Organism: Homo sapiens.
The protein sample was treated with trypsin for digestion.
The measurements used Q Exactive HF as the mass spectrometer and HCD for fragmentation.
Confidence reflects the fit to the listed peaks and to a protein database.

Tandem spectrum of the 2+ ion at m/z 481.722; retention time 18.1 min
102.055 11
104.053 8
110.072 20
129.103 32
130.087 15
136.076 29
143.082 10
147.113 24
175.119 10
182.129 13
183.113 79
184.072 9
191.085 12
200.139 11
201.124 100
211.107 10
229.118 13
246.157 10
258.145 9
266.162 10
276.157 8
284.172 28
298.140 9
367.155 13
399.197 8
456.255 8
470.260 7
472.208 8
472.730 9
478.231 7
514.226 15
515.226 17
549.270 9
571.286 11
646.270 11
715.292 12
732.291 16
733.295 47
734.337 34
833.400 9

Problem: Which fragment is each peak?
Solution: y1 +K (147.11), y2 +E (276.16), y4 +AM (478.23), y5 +A (549.27), y8 +GGA (734.34), y1-H2O (129.10), y1-NH3 (130.09), y2-H2O (258.15), imm(E) (102.06), imm(M) (104.05)

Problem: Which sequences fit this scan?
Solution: NNGGAAAMEK
How sure: confident, 99%

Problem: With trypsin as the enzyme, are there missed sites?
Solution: Missed cleavages: none.

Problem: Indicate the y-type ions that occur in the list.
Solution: y1, y2, y4, y5 and y8.

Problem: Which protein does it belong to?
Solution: Phosphoserine aminotransferase (PSAT1, Q9Y617), residues 260 to 269.

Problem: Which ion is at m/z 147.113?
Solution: Peak at m/z 147.113, assigned y1: the last residue (K), charge 1+.